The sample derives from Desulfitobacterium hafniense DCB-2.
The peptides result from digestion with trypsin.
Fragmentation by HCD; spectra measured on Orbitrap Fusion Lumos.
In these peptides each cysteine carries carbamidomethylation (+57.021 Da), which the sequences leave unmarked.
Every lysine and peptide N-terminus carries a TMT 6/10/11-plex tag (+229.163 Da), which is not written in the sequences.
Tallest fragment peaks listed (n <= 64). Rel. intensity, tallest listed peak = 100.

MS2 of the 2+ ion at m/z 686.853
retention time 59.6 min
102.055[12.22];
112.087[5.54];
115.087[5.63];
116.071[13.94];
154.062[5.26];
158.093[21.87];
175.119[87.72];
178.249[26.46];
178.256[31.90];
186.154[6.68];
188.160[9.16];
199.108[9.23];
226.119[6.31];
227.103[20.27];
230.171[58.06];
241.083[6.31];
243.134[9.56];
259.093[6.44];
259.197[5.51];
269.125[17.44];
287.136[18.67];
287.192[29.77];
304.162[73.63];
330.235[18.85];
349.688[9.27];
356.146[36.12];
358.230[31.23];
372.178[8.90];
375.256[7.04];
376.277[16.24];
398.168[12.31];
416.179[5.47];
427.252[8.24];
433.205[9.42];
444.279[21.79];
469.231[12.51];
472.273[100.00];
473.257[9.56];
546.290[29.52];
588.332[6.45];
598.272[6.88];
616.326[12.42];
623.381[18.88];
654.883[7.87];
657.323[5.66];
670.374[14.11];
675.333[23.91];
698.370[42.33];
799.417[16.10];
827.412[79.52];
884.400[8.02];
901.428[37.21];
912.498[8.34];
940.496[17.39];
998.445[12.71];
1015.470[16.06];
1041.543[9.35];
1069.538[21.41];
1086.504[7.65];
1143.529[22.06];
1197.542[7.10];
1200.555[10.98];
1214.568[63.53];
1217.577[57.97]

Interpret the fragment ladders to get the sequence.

Precursor (2+) at m/z 686.853: neutral mass 1371.691 Da.

Here is the y series, read from the C-terminus and starting from water plus a proton (19.018):
y1 175.119: +156.101 = R
y2 304.162: +129.043 = tentatively E
y3 433.205: +129.043 = E
y4 546.290: +113.085 = L/I
y5 675.333: +129.043 = E
y7 901.428: +226.095 = a mass that would fit E + P
y8 1015.470: +114.042 = N
y9 1086.504: +71.034 = A
From the last y ion to the intact peptide (MH+): 286.19 = G with the terminal +229.16

Reading from the N-terminal end, the b series starts at a proton (1.007):
b1 287.192: +286.185 = G with the terminal +229.16
b2 358.230: +71.038 = A
b3 472.273: +114.043 = N
b5 698.370: +226.097 = a mass that would fit E + P
b6 827.412: +129.042 = E
b7 940.496: +113.084 = L/I
b8 1069.538: +129.042 = E
Beyond the last b ion, up to the whole peptide (MH+, less water): 285.15 = a mass that would fit E + R, or V + W

What the steps support is GAN(226.097 Da)ELE(129.043 Da)R; they leave the rest open. L is written for L/I.

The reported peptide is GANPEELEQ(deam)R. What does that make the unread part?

226.097: PE, 226.095 by calculation
129.043: Q(deam), 129.043 by calculation
The peptide's calculated mass is 1371.683 Da.

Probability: 99%
Fragment matches: y1 175.119, y2 304.162, y3 433.205, y4 546.290, y5 675.333, y7 901.428, y8 1015.470, y9 1086.504, b1 287.192, b2 358.230, b3 472.273, b5 698.370, b6 827.412, b7 940.496, b8 1069.538, y1-NH3 158.093, y2-NH3 287.136, y3-NH3 416.179, y5-H2O 657.323, y7-NH3 884.400, y8-NH3 998.445, a1 259.197, a2 330.235, a3 444.279, a5 670.374, a6 799.417, a7 912.498, a8 1041.543, int(PE-CO) 199.108, int(PE) 227.103, int(EE-H2O) 241.083, int(EL) 243.134, int(EE) 259.093, int(PEE) 356.146, int(EEL) 372.178, int(PEEL) 469.231, int(PEELE) 598.272, immonium E 102.055, immonium R-NH3 112.087, whole tag 230.171